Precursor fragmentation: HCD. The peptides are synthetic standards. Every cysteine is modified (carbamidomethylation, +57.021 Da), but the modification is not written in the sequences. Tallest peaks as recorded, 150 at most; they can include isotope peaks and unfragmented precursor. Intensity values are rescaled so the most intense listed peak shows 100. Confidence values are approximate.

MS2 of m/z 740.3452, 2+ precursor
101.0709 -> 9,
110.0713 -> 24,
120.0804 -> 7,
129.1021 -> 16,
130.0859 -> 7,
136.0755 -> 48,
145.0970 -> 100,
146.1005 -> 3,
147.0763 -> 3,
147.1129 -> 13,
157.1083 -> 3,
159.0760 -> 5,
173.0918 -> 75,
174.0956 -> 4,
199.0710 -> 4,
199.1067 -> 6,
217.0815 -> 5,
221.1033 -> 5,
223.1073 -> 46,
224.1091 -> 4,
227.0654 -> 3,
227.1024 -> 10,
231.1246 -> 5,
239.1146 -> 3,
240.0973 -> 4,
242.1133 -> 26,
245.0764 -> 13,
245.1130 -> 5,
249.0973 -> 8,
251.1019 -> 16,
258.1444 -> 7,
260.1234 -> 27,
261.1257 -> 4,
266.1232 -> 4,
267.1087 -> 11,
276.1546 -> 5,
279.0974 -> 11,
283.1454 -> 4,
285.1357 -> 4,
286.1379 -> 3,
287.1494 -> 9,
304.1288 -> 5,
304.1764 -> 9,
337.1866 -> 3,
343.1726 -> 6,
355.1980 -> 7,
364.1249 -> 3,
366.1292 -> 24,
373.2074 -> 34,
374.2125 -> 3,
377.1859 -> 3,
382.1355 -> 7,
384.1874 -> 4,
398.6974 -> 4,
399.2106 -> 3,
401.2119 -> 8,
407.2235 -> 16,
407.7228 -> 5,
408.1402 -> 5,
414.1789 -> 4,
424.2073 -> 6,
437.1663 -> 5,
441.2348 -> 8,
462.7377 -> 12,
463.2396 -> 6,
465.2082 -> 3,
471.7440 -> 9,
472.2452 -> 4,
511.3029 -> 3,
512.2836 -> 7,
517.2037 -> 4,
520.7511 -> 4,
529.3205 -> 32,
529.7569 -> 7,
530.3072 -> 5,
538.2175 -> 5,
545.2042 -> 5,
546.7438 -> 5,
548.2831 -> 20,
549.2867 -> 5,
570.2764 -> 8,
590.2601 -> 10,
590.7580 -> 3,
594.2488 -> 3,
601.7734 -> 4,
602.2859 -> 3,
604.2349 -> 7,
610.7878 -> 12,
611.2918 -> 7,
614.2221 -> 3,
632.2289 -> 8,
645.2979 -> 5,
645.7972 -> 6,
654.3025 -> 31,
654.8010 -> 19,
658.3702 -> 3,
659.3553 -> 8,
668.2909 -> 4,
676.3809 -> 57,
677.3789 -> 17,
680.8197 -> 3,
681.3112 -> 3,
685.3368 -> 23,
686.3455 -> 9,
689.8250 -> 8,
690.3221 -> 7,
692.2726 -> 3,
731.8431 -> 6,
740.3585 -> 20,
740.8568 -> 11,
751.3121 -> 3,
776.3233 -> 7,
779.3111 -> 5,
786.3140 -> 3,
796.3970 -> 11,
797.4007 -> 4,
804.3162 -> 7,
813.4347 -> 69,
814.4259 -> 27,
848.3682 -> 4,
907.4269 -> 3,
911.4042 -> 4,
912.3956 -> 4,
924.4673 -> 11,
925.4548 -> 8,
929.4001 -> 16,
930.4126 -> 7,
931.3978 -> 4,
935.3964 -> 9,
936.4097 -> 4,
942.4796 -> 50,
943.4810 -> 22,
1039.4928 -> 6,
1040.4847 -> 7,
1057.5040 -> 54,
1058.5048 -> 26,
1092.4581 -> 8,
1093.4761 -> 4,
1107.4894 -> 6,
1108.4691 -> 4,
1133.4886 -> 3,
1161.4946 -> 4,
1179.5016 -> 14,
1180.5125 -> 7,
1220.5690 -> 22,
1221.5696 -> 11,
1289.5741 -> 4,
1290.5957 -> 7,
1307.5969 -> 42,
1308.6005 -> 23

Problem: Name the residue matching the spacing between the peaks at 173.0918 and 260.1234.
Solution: Spacing 87.0316 -> serine (S), residue mass 87.0320.

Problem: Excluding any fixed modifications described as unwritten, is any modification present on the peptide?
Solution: None.

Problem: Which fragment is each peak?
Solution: [(147.1129, "y1+"), (276.1546, "y2+"), (373.2074, "y3+"), (676.3809, "y5+"), (813.4347, "y6+"), (407.2235, "y6++"), (942.4796, "y7+"), (471.7440, "y7++"), (1057.5040, "y8+"), (1220.5690, "y9+"), (610.7878, "y9++"), (1307.5969, "y10+"), (654.3025, "y10++"), (689.8250, "y11++"), (173.0918, "b2+"), (260.1234, "b3+"), (538.2175, "b5+"), (804.3162, "b7+"), (1107.4894, "b9+"), (129.1021, "y1-H2O+"), (130.0859, "y1-NH3+"), (258.1444, "y2-H2O+"), (355.1980, "y3-H2O+"), (511.3029, "y4-H2O+"), (512.2836, "y4-NH3+"), (658.3702, "y5-H2O+"), (659.3553, "y5-NH3+"), (924.4673, "y7-H2O+"), (925.4548, "y7-NH3+"), (462.7377, "y7-H2O++"), (1039.4928, "y8-H2O+"), (1040.4847, "y8-NH3+"), (1289.5741, "y10-H2O+"), (645.2979, "y10-H2O++"), (645.7972, "y10-NH3++"), (680.8197, "y11-H2O++"), (681.3112, "y11-NH3++"), (242.1133, "b3-H2O+"), (786.3140, "b7-H2O+"), (145.0970, "a2+"), (776.3233, "a7+"), (731.8431, "prec-NH3++"), (159.0760, "int(AS)"), (199.1067, "int(PE-CO)"), (217.0815, "int(DE-CO)"), (223.1073, "int(SY-CO)"), (227.0654, "int(DE-H2O)"), (227.1024, "int(PE)"), (239.1146, "int(EH-CO)"), (245.0764, "int(DE)"), (249.0973, "int(EH-H2O)"), (251.1019, "int(SY)"), (267.1087, "int(EH)"), (279.0974, "int(YD)"), (285.1357, "int(HF)"), (304.1764, "int(FR)"), (364.1249, "int(DEH-H2O)"), (366.1292, "int(SYD)"), (382.1355, "int(DEH)"), (408.1402, "int(YDE)"), (414.1789, "int(EHF)"), (437.1663, "int(ASYD)"), (441.2348, "int(HFR)"), (570.2764, "int(EHFR)"), (110.0713, "immonium H"), (120.0804, "immonium F"), (136.0755, "immonium Y"), (146.1005, "a2+ isotope"), (174.0956, "b2+ isotope"), (224.1091, "int(SY-CO) isotope"), (261.1257, "b3+ isotope"), (374.2125, "y3+ isotope"), (407.7228, "y6++ isotope"), (463.2396, "y7-H2O++ isotope"), (472.2452, "y7++ isotope"), (611.2918, "y9++ isotope"), (654.8010, "y10++ isotope"), (677.3789, "y5+ isotope"), (690.3221, "y11++ isotope"), (943.4810, "y7+ isotope"), (1058.5048, "y8+ isotope"), (1221.5696, "y9+ isotope"), (1308.6005, "y10+ isotope")]

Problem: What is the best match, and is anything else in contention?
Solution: TASYDEHFRPEK
Certainty: high